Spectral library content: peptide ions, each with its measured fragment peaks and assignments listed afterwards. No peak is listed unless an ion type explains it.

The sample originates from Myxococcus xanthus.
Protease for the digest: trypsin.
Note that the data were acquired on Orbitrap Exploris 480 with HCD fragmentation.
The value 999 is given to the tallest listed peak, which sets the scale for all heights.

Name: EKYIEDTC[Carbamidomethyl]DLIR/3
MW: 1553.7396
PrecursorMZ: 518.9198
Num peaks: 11
258.143 108 b2
288.203 332 y2
338.676 125 y5 2+
401.286 476 y3
403.199 163 b3-H2O
421.209 147 b3
433.208 170 y10 3+
516.314 999 y4
676.344 743 y5
777.393 153 y6
892.417 135 y7
Assignment confidence: 0.99

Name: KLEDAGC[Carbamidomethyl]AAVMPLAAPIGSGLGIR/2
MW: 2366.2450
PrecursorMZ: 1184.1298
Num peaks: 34
345.226 36 y3
371.230 53 b3
486.255 151 b4
515.332 40 y5
557.299 103 b5
614.311 55 b6
659.383 74 y7
774.345 114 b7
845.389 132 b8
869.521 332 y9
888.421 36 a9
916.422 195 b9
940.558 181 y10
987.497 56 a10
997.484 36 b10-H2O
1011.591 128 y11
1015.487 413 b10
1124.683 45 y12
1146.528 491 b11
1175.112 39 p-H2O 2+
1175.615 112 p-NH3 2+
1221.732 999 y13
1352.772 593 y14
1356.667 41 b13
1427.694 82 b14
1451.850 214 y15
1498.737 153 b15
1522.871 201 y16
1593.893 118 y17
1753.954 55 y18
1810.989 124 y19
1882.017 90 y20
1997.053 44 y21
1998.042 60 y21 M+1
Assignment confidence: 0.99

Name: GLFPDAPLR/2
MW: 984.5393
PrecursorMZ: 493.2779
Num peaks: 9
288.203 79 y2
318.182 47 b3
334.690 710 y6 2+
385.256 102 y3
408.225 153 y7 2+
456.293 507 y4
571.319 277 y5
668.372 999 y6
815.438 101 y7
Assignment confidence: 0.99

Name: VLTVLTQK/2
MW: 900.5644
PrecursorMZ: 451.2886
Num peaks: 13
258.144 97 y2-NH3
275.171 132 y2
296.197 79 b3-H2O
314.208 118 b3
376.219 254 y3
392.749 133 y7-H2O 2+
442.288 115 p-H2O 2+
489.303 288 y4
588.374 203 y5
671.416 134 y6-H2O
689.419 999 y6
784.490 54 y7-H2O
802.501 212 y7
Assignment confidence: 0.99